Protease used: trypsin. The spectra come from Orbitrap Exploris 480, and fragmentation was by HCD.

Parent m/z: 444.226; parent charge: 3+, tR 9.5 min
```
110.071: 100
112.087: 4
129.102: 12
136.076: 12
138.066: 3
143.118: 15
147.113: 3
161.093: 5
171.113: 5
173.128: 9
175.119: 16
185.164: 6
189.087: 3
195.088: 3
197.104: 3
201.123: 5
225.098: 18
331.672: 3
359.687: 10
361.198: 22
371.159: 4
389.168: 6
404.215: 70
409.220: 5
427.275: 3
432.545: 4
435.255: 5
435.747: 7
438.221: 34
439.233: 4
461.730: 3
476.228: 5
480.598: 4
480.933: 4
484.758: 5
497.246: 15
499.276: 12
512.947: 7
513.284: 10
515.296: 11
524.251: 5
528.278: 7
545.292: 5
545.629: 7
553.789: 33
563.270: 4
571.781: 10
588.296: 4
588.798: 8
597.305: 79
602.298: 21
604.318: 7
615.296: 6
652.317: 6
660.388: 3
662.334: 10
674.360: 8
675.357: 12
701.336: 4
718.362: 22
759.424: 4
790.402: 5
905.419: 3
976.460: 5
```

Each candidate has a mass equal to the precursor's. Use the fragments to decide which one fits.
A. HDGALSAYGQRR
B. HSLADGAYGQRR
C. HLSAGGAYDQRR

B. Matches (b and y ions) = 3 for A, 9 for B and 5 for C.

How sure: 0.99
Peaks accounted for:
* 110.071 = imm(H)
* 112.087 = imm(R-NH3)
* 136.076 = imm(Y)
* 173.128 = int. SL-CO
* 175.119 = y1
* 197.104 = a2
* 201.123 = int. SL
* 225.098 = b2
* 331.672 = y5-NH3++
* 404.215 = y7++
* 409.220 = b4
* 438.221 = precursor-H2O+++
* 461.730 = y8++
* 497.246 = y9++
* 499.276 = y4-NH3
* 524.251 = b5
* 553.789 = y10++
* 588.296 = y11-H2O++
* 597.305 = y11++
* 662.334 = y5-NH3
* 790.402 = y7-NH3
* 905.419 = y8-NH3
* 976.460 = y9-NH3